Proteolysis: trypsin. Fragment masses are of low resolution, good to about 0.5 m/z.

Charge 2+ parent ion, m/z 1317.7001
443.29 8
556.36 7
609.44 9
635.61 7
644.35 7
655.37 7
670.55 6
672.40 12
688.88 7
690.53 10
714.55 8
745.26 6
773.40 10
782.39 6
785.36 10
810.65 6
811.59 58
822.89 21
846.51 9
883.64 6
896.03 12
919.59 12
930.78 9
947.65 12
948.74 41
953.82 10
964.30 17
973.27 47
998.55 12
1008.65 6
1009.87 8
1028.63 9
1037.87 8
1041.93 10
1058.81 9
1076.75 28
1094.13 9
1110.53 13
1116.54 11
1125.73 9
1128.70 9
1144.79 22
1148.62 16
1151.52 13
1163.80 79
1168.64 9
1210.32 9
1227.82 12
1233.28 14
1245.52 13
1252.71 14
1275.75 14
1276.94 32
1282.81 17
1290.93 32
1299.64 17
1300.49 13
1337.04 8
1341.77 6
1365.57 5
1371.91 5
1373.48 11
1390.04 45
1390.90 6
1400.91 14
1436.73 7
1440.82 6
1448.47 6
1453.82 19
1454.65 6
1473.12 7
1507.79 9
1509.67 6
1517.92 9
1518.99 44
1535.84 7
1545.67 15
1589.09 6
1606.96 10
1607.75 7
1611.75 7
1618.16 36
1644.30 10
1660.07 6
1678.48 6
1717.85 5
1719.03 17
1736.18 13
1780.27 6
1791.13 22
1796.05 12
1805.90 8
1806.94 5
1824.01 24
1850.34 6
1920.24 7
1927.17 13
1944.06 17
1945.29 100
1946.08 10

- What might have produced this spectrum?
  TNMTIEPETVEILSQHPYIVALK(+8) (prob. 0.99)

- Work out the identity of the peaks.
  672.40 (b6-H2O) | 690.53 (b6) | 714.55 (y6) | 811.59 (y7) | 948.74 (y8) | 964.30 (y17-H2O^2) | 973.27 (y17^2) | 1037.87 (y18^2) | 1058.81 (y9-H2O) | 1076.75 (y9) | 1094.13 (y19^2) | 1116.54 (b10) | 1144.79 (y20^2) | 1163.80 (y10) | 1210.32 (y21^2) | 1276.94 (y11) | 1341.77 (b12-NH3) | 1371.91 (y12-H2O) | 1390.04 (y12) | 1390.90 (y12 iso1) | 1453.82 (b13-H2O) | 1454.65 (b13-H2O iso1) | 1518.99 (y13) | 1618.16 (y14) | 1719.03 (y15) | 1796.05 (a16) | 1805.90 (b16-H2O) | 1824.01 (b16) | 1927.17 (y17-H2O) | 1945.29 (y17)

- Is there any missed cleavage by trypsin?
  Missed cleavages: none.

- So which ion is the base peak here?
  The peak at m/z 1945.29 belongs to y17, i.e. the last 17 residues (PETVEILSQHPYIVALK), charge 1+.